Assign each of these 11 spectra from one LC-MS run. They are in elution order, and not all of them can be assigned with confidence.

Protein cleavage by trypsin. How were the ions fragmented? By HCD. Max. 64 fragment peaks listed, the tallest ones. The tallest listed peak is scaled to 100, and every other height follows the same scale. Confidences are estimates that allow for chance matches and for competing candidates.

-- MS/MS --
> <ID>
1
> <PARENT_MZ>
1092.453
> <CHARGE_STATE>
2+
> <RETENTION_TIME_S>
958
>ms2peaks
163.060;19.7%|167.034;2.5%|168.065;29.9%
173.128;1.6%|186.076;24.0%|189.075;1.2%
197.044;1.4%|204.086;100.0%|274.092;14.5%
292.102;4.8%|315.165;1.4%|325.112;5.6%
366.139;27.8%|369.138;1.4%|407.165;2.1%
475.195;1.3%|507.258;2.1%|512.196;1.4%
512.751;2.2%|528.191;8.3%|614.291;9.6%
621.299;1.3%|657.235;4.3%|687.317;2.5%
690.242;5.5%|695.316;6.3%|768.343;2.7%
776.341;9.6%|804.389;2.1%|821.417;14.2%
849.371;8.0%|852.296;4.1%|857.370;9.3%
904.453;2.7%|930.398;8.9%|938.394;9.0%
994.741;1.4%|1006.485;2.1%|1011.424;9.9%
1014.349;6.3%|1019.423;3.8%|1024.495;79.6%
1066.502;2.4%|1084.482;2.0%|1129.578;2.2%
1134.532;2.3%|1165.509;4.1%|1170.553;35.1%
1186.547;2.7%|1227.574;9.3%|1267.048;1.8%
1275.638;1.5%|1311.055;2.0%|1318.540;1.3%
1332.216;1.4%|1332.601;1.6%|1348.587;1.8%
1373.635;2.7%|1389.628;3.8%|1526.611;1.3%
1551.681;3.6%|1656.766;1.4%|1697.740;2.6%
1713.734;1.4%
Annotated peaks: HexNAc-2H2O oxonium = 168.065 | a2 = 173.128 | HexNAc-H2O oxonium = 186.076 | HexNAc oxonium = 204.086 | b3 = 315.165 | HexHexNAc oxonium = 366.139 | b4 = 475.195 | y4 = 507.258 | HexHexNAcFuc oxonium = 512.196 | Y1^2+ = 512.751 | Hex2HexNAc oxonium = 528.191 | Y2^2+ = 614.291 | y5 = 621.299 | Y2+Fuc^2+ = 687.317 | Y3^2+ = 695.316 | Y4^2+ = 776.341 | Y0 = 821.417 | Y5^2+ = 857.370 | Y1 = 1024.495 | Y1+Fuc = 1170.553 | Y2 = 1227.574 | Y2+Fuc = 1373.635 | Y3 = 1389.628 | Y4 = 1551.681 | Y5 = 1713.734
Candidate peptides: {"SLNC[+57.0215]TVK, glycosylated (about 1362 Da of glycan, composition uncertain)": "90%"}

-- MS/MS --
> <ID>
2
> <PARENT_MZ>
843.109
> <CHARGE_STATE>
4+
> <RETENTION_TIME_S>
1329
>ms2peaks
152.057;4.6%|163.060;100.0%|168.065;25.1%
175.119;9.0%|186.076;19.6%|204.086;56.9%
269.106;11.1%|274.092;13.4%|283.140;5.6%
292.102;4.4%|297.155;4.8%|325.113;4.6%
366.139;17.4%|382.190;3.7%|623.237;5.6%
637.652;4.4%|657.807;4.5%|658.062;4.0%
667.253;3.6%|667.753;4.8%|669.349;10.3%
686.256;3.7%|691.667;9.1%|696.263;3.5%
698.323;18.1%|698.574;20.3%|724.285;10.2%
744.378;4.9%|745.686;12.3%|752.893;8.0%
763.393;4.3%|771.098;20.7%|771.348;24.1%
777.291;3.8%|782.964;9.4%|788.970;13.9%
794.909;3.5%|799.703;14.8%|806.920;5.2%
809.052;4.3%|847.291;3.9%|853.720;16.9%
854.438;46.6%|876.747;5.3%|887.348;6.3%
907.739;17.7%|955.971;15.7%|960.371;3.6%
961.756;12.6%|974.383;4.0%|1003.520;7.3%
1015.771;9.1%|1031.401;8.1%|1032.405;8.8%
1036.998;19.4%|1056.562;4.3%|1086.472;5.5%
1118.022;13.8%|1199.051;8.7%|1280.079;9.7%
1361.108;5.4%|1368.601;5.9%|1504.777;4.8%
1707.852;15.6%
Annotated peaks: HexNAc-2H2O oxonium = 168.065 | y1 = 175.119 | HexNAc-H2O oxonium = 186.076 | HexNAc oxonium = 204.086 | b2 = 269.106 | HexHexNAc oxonium = 366.139 | b3 = 382.190 | Y2^3+ = 637.652 | Y3^3+ = 691.667 | Y4^3+ = 745.686 | Y0^2+ = 752.893 | Y5^3+ = 799.703 | Y1^2+ = 854.438 | Y2^2+ = 955.971 | Y3^2+ = 1036.998 | Y4^2+ = 1118.022 | Y5^2+ = 1199.051 | Y0 = 1504.777 | Y1 = 1707.852
Candidate peptides: {"MHLNGSNVQVLHR with an N-glycan of about 1865 Da, composition not settled": "90%"}

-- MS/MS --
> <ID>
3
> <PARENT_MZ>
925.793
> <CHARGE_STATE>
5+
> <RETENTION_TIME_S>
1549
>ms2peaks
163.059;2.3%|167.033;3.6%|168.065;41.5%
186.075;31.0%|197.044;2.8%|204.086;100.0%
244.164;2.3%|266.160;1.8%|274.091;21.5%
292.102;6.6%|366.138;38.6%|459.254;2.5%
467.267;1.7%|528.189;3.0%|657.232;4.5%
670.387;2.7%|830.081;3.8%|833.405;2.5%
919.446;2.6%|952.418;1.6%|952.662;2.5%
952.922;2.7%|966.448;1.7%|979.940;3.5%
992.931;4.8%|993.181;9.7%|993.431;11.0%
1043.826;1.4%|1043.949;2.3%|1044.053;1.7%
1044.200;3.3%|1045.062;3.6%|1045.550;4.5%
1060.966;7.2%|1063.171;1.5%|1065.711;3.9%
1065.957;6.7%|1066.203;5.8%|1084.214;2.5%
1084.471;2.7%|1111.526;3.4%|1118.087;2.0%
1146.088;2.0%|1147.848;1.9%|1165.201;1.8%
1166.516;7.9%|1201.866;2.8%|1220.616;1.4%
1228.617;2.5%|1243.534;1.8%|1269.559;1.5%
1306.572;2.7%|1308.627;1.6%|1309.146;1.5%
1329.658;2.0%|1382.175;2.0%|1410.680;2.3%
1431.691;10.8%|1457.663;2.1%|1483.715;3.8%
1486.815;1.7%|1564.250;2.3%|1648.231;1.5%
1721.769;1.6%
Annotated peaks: nothing assigned
Candidate peptides: none found

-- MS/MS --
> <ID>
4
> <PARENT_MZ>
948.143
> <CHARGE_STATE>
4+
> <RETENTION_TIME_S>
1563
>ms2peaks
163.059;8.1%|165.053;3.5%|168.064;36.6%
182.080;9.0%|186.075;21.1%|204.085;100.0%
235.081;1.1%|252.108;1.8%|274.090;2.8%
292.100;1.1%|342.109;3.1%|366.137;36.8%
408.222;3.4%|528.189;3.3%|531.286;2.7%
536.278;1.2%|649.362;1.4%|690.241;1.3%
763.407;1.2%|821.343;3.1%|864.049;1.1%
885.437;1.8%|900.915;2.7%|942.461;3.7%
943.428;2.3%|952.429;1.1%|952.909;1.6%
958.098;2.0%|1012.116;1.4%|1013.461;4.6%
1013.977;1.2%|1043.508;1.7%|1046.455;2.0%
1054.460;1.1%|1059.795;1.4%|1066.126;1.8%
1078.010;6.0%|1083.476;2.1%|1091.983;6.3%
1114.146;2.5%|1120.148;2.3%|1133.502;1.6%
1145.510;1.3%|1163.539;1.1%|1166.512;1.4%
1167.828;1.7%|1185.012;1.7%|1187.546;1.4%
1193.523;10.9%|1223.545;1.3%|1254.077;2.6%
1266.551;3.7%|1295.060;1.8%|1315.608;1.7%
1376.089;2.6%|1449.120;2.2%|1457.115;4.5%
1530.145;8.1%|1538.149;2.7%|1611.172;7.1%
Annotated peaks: HexNAc-2H2O oxonium = 168.064 | HexNAc-H2O oxonium = 186.075 | HexNAc oxonium = 204.085 | b2-NH3 = 235.081 | b2 = 252.108 | HexHexNAc oxonium = 366.137 | y4 = 408.222 | Hex2HexNAc oxonium = 528.189 | y5 = 536.278 | y6 = 649.362 | y7 = 763.407 | Y0^2+ = 1091.983 | y10 = 1187.546 | Y1^2+ = 1193.523 | Y1+Fuc^2+ = 1266.551 | Y2^2+ = 1295.060 | y11 = 1315.608 | Y3^2+ = 1376.089 | Y4^2+ = 1457.115 | Y5^2+ = 1538.149
Candidate peptides: {"NHTC[+57.0215]NLQQTC[+57.0215]YNLQGGFK, glycosylated (about 1607 Da of glycan, composition uncertain)": "90%"}

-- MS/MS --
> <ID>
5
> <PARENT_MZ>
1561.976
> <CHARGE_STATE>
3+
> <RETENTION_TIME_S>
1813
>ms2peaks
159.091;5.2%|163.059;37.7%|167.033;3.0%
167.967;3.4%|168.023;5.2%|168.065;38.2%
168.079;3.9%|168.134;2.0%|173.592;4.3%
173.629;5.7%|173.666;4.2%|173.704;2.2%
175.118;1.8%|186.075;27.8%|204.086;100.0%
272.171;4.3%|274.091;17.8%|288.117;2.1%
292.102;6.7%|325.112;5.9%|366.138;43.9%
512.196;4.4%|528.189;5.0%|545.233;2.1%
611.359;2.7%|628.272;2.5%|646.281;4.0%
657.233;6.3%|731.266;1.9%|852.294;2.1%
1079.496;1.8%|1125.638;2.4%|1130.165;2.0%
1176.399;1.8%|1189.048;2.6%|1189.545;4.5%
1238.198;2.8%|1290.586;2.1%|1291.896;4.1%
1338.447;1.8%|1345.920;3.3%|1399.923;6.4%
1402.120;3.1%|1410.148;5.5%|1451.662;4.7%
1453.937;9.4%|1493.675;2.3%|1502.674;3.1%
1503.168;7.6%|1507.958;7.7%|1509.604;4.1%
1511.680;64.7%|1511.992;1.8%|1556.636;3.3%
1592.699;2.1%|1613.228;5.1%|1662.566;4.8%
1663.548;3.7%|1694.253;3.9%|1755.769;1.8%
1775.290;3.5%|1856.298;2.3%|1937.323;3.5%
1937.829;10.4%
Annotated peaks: imm. W = 159.091 | HexNAc-2H2O oxonium = 168.065 | y1 = 175.118 | HexNAc-H2O oxonium = 186.075 | HexNAc oxonium = 204.086 | y2 = 272.171 | b3 = 288.117 | HexHexNAc oxonium = 366.138 | Hex2HexNAc oxonium = 528.189 | b5 = 545.233 | y5-NH3 = 611.359 | b6-H2O = 628.272 | b6 = 646.281 | y10 = 1125.638 | Y0^2+ = 1410.148 | Y1^2+ = 1511.680 | Y2^2+ = 1613.228 | Y3^2+ = 1694.253 | Y5^2+ = 1856.298
Candidate peptides: {"GETWATPNC[+57.0215]SEATC[+57.0215]EGNNVISLRPR with an N-glycan of about 1865 Da, composition not settled": "90%"}

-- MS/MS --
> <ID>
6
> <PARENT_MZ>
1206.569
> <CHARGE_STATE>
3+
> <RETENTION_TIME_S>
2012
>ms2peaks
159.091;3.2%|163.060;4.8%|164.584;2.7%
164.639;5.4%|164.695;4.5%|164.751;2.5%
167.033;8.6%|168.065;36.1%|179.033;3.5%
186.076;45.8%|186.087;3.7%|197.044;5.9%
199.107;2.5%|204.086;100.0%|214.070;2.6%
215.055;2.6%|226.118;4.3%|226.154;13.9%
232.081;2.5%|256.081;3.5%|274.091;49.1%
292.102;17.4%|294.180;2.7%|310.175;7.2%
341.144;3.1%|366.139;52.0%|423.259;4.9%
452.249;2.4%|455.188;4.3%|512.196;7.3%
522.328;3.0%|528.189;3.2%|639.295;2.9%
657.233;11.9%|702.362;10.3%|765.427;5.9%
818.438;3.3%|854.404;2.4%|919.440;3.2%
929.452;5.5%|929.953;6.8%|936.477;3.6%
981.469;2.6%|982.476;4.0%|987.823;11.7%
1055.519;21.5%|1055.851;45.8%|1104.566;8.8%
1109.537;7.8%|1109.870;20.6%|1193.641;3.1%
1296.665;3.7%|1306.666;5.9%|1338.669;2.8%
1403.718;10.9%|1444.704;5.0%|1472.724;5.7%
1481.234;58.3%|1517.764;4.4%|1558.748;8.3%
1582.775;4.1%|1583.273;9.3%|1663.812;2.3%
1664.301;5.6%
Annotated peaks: nothing assigned
Candidate peptides: no confident match

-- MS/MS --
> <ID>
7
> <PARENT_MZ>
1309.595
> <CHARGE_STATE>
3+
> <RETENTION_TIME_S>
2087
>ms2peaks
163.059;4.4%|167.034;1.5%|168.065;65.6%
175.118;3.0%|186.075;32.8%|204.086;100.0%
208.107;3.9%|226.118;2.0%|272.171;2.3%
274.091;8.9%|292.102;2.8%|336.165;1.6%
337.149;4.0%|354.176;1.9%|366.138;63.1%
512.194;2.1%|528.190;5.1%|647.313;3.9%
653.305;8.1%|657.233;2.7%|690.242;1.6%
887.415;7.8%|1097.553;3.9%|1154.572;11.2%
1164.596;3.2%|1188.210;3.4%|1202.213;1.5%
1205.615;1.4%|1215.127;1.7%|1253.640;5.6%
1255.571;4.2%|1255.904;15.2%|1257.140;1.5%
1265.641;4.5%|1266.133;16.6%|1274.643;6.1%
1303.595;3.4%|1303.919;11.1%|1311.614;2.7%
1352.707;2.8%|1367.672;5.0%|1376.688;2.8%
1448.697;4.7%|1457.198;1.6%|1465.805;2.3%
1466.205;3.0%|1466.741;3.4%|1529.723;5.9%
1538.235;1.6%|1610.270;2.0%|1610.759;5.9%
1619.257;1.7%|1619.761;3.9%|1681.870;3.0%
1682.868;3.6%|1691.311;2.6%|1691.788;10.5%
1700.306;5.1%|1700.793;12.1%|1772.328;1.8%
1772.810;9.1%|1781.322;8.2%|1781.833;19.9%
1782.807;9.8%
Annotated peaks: HexNAc-2H2O oxonium = 168.065 | y1 = 175.118 | HexNAc-H2O oxonium = 186.075 | HexNAc oxonium = 204.086 | b2-H2O = 208.107 | b2 = 226.118 | b3-H2O = 336.165 | b3-NH3 = 337.149 | b3 = 354.176 | HexHexNAc oxonium = 366.138 | Hex2HexNAc oxonium = 528.190 | b6-NH3 = 647.313 | y5 = 653.305 | y7 = 887.415 | y9 = 1097.553 | y10 = 1154.572 | y11 = 1253.640 | Y1^2+ = 1274.643 | y12 = 1352.707 | Y3^2+ = 1457.198 | y13 = 1465.805 | Y4^2+ = 1538.235 | Y5^2+ = 1619.257 | Y5^2+ iso1 = 1619.761 | y15 = 1681.870 | y15 iso1 = 1682.868
Candidate peptides: {"QPQPNVSELVVGPLPHPSYMR plus an N-glycan near 1582 Da; its composition is open": "90%"}

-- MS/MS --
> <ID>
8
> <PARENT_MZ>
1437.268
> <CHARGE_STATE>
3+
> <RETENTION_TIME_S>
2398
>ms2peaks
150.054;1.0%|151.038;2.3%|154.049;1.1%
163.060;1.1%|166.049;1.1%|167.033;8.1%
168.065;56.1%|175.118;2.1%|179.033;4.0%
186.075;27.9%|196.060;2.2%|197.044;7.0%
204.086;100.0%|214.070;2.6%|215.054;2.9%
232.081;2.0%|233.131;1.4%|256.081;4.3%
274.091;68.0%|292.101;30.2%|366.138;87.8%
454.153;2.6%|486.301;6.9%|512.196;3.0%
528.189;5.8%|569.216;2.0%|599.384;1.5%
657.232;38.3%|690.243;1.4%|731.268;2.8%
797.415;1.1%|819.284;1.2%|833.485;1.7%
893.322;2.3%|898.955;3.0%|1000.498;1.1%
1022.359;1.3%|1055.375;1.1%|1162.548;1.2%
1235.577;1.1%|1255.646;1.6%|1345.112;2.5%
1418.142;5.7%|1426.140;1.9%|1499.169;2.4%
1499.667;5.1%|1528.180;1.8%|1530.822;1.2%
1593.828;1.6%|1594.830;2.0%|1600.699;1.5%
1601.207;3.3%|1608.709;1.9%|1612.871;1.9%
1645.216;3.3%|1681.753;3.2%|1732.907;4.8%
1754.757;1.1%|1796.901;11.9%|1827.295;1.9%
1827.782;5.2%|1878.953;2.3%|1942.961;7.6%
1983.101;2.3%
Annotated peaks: HexNAc-2H2O oxonium = 168.065 | y1 = 175.118 | HexNAc-H2O oxonium = 186.075 | HexNAc oxonium = 204.086 | a2 = 233.131 | NeuAc-H2O oxonium = 274.091 | NeuAc oxonium = 292.101 | HexHexNAc oxonium = 366.138 | y4 = 486.301 | HexHexNAcFuc oxonium = 512.196 | Hex2HexNAc oxonium = 528.189 | y5 = 599.384 | HexHexNAcNeuAc oxonium = 657.232 | Y0^2+ = 797.415 | y7 = 833.485 | Y1^2+ = 898.955 | Y2^2+ = 1000.498 | Y4^2+ = 1162.548 | Y0 = 1593.828 | Y0 iso1 = 1594.830 | Y1 = 1796.901 | Y1+Fuc = 1942.961
Candidate peptides: {"M[+15.9949]IEN[+2715.9626]GSLSFLPTLR": "90%"}

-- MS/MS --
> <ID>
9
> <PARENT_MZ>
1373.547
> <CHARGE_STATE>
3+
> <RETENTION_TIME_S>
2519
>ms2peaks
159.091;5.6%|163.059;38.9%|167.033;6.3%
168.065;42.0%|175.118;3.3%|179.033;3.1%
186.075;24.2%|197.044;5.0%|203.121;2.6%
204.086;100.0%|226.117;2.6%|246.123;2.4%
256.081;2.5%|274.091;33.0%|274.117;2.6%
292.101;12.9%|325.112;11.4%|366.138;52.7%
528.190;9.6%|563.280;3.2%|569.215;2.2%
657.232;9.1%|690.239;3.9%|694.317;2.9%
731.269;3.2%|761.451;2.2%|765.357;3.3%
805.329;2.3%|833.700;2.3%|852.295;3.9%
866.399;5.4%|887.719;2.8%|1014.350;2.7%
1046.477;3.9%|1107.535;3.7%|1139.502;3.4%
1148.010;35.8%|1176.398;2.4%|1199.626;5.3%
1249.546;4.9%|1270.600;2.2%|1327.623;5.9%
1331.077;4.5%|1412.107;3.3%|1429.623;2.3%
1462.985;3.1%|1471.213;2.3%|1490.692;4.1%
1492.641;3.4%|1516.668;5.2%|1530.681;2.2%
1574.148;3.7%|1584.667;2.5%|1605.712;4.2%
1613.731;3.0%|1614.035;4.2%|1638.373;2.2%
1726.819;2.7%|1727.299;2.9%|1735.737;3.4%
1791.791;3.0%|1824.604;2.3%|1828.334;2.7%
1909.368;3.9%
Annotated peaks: imm. W = 159.091 | HexNAc-2H2O oxonium = 168.065 | y1 = 175.118 | HexNAc-H2O oxonium = 186.075 | a2 = 203.121 | HexNAc oxonium = 204.086 | y4^2+ = 246.123 | internal-SW = 274.117 | HexHexNAc oxonium = 366.138 | Hex2HexNAc oxonium = 528.190 | b6 = 805.329 | Y0^2+ = 1046.477 | y10-NH3 = 1107.535 | Y1^2+ = 1148.010 | Y2^2+ = 1249.546 | y11-NH3 = 1270.600 | b11 = 1429.623 | Y5^2+ = 1492.641 | b12 = 1530.681 | b13-NH3 = 1584.667
Candidate peptides: {"VMSWWDYGYQITAMANR, glycosylated (about 2027 Da of glycan, composition uncertain)": "90%"}

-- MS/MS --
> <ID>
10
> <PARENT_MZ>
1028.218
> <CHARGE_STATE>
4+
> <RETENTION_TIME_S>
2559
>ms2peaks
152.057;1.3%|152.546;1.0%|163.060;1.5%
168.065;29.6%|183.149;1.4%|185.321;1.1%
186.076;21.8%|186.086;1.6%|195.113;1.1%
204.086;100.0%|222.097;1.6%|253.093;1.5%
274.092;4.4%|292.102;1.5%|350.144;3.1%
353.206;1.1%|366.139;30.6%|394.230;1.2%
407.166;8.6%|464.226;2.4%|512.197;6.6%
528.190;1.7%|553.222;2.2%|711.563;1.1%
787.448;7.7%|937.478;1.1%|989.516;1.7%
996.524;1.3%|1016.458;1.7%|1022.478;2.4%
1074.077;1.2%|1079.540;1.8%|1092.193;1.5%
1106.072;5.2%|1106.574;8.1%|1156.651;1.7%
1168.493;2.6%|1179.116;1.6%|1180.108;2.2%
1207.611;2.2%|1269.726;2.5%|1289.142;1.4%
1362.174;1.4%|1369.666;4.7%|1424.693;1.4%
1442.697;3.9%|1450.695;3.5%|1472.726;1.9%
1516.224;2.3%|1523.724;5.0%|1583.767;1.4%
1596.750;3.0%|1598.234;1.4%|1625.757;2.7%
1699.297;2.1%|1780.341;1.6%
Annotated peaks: HexNAc-2H2O oxonium = 168.065 | HexNAc-H2O oxonium = 186.076 | internal-NA = 186.086 | HexNAc oxonium = 204.086 | b2 = 253.093 | NeuAc-H2O oxonium = 274.092 | NeuAc oxonium = 292.102 | HexHexNAc oxonium = 366.139 | y7^2+ = 394.230 | y4 = 464.226 | HexHexNAcFuc oxonium = 512.197 | Hex2HexNAc oxonium = 528.190 | y7 = 787.448 | Y1^2+ = 1106.072 | Y1^2+ iso1 = 1106.574 | y10 = 1156.651 | Y1+Fuc^2+ = 1179.116 | Y2^2+ = 1207.611 | y11 = 1269.726 | Y4^2+ = 1369.666 | Y5^2+ = 1450.695
Candidate peptides: {"DHN[+2100.7615]ATSILQQLPLLSAMR picked at isotope +1": "90%"}

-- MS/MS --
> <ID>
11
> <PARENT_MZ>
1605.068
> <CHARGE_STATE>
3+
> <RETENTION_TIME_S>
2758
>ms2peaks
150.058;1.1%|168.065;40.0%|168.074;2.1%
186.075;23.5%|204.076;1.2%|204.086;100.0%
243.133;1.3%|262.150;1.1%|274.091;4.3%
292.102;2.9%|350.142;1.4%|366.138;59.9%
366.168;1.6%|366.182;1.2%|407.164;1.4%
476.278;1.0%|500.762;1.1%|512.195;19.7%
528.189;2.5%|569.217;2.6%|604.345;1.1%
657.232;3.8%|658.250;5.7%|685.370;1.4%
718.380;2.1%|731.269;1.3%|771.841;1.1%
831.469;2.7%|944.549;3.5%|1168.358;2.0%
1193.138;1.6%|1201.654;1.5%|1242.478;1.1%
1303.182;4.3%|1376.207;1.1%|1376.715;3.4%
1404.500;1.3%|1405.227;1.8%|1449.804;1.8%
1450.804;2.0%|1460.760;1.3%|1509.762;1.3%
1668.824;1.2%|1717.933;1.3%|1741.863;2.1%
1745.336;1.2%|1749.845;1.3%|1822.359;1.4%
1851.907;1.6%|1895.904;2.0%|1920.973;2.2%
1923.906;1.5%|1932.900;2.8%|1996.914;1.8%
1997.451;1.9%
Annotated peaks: HexNAc-2H2O oxonium = 168.065 | HexNAc-H2O oxonium = 186.075 | HexNAc oxonium = 204.086 | internal-LE = 243.133 | y2 = 262.150 | NeuAc-H2O oxonium = 274.091 | NeuAc oxonium = 292.102 | HexHexNAc oxonium = 366.138 | y4 = 476.278 | HexHexNAcFuc oxonium = 512.195 | Hex2HexNAc oxonium = 528.189 | y5 = 604.345 | HexHexNAcNeuAc oxonium = 657.232 | b6 = 685.370 | y6 = 718.380 | y7 = 831.469 | y8 = 944.549 | Y0^2+ = 1201.654 | Y1^2+ = 1303.182 | Y1+Fuc^2+ = 1376.207 | Y1+Fuc^2+ iso1 = 1376.715 | y13 = 1449.804 | y13 iso1 = 1450.804 | y16 = 1717.933
Candidate peptides: {"LSLLEEPGNGTFTVILNQLTSR plus an N-glycan near 2409 Da; its composition is open, taking the precursor as the M+2 isotope peak": "90%"}